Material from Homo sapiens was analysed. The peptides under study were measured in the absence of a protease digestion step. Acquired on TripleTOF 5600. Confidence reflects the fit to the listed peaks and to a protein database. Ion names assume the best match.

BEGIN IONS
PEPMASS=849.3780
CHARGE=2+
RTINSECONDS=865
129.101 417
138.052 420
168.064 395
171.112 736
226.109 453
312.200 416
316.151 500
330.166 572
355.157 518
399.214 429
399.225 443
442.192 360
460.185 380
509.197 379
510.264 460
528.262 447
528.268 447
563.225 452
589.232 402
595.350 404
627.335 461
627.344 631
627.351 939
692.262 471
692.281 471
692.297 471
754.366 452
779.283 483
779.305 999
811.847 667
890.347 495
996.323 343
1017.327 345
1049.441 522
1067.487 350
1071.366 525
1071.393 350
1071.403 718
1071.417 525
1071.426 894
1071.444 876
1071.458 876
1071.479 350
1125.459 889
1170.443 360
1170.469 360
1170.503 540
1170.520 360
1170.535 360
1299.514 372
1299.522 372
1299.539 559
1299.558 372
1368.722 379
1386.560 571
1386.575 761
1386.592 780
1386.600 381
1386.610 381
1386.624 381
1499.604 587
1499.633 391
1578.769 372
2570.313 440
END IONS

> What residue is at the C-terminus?
Glycine, G.

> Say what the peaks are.
563.225 is y5, 692.281 is y6, 779.305 is y7, 1071.417 is y9, 1170.469 is y10, 1299.522 is y11, 1386.560 is y12, 1499.633 is y13, 312.200 is b3, 399.225 is b4, 528.268 is b5, 627.335 is b6, 754.366 is b13²⁺, 811.847 is b14²⁺, 890.347 is y8-H2O, 510.264 is b5-H2O, 171.112 is a2, 316.151 is int(SEV), 330.166 is int(ISE)

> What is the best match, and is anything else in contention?
TPISEVYESEKDEDG
Assignment confidence: very high

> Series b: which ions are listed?
b3, b4, b5, b6, b13 and b14.

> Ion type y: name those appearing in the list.
y5, y6, y7, y9, y10, y11, y12 and y13.